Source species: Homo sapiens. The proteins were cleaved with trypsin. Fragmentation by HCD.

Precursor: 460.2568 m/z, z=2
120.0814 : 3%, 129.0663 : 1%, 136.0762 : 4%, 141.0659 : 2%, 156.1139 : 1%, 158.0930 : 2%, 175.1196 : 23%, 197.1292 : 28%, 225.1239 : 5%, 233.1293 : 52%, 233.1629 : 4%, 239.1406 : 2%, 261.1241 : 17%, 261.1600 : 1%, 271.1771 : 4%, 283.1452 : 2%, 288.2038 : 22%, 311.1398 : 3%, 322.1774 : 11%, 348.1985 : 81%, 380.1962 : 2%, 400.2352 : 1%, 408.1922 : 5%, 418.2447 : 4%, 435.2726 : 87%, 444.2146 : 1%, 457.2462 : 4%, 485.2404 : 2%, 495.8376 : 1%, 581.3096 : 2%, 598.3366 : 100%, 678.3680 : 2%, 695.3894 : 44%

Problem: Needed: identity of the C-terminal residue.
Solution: R, arginine.

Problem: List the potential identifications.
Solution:
* (pyro)-QLPYFIR (99%)

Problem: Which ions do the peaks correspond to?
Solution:
mz,ion
175.12,y1
288.20,y2
435.27,y3
598.34,y4
695.39,y5
348.20,y5^2+
225.12,b2
322.18,b3
485.24,b4
158.09,y1-NH3
271.18,y2-NH3
418.24,y3-NH3
581.31,y4-NH3
678.37,y5-NH3
197.13,a2
457.25,a4
233.13,internal PY-CO
261.12,internal PY
261.16,internal FI
283.15,internal YF-CO
311.14,internal YF
408.19,internal PYF
120.08,imm. F
136.08,imm. Y

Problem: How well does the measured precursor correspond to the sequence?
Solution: The m/z calculates to 460.2554, so the error is +2.9 ppm.

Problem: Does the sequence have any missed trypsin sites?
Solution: None were missed.